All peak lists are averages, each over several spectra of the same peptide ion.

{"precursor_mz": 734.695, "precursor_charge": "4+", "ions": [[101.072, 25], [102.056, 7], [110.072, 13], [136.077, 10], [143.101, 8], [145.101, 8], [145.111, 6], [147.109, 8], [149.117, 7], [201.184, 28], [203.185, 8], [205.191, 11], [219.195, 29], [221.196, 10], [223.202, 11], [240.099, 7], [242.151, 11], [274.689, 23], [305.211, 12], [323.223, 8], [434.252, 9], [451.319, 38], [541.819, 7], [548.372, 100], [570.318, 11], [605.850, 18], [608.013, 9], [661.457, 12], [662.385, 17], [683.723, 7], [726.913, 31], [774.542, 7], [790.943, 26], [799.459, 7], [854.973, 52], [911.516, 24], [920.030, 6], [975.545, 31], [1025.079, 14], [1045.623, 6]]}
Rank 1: [iTRAQ8plex]-EK[iTRAQ8plex]SEQLEQQLQVLLLPK[iTRAQ8plex] - confident
PTMs: an iTRAQ 8-plex tag on the N-terminus, an iTRAQ 8-plex tag on K2 and an iTRAQ 8-plex tag on K17
Matched intensity: 68%
Protein's organism: Escherichia coli
Residues the ladder does not order: K2-E4
Peak identities: 101.072 is imm(Q), 102.056 is imm(E), 242.151 is int(QL), 274.689 is y2++, 305.211 is whole tag, 434.252 is b1, 451.319 is y1, 541.819 is b4++, 548.372 is y2, 605.850 is b5++, 661.457 is y3, 662.385 is b6++, 726.913 is b7++, 774.542 is y4, 790.943 is b8++, 854.973 is b9++, 911.516 is b10++, 975.545 is b11++, 1025.079 is b12++

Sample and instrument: The sample originates from Escherichia coli. The method of fragmentation was HCD.